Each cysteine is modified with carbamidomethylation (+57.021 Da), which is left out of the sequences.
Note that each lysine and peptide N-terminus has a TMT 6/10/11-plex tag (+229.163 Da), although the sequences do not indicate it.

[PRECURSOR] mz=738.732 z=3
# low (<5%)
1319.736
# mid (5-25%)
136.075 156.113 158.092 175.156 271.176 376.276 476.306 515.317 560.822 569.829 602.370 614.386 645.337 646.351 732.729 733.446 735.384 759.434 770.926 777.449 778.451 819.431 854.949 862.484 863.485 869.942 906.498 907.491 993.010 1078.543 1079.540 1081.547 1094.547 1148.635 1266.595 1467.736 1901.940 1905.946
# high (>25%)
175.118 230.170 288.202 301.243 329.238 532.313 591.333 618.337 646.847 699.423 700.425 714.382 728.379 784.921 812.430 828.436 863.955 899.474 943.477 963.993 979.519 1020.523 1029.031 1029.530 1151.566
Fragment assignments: 175.12 (y1 +R), 288.20 (y2 +L), 646.35 (y6), 759.43 (y7 +I), 979.52 (y9 +GY), 1094.55 (y10 +N[+0.9840]), 1151.57 (y11 +G), 1266.60 (y12 +D), 812.43 (y13++ +K), 869.94 (y14++ +D), 943.48 (y15++ +F), 329.24 (b1 +V), 476.31 (b2 +F), 591.33 (b3 +D), 532.31 (b5++ +KD), 560.82 (b6++ +G), 618.34 (b7++ +N[+0.9840]), 646.85 (b8++ +G), 728.38 (b9++ +Y), 784.92 (b10++ +I), 828.44 (b11++ +S), 863.96 (b12++ +A), 899.47 (b13++ +A), 963.99 (b14++ +E), 158.09 (y1-NH3), 271.18 (y2-NH3), 819.43 (b11-H2O++), 854.95 (b12-H2O++), 301.24 (a1), 732.73 (prec-H2O+++), 645.34 (internal DKDG), 735.38 (internal FDKD), 136.08 (Imm-Y), 230.17 (tag ion)
Proposed sequence: VFDKDGN[+0.9840]GYISAAELR, probability 99%
Mods: deamidation on N7; Molecular formula: C93[13C]8H158N22[15N]2O31; Share of listed intensity explained: 71%; Measured neutral mass: 2213.174 Da; Residues the ladder does not order: none

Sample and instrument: Sample: Felis catus. Conditions of this sample: material: kidney medulla. The sample was digested using trypsin. Analysis was carried out on Orbitrap Fusion Lumos.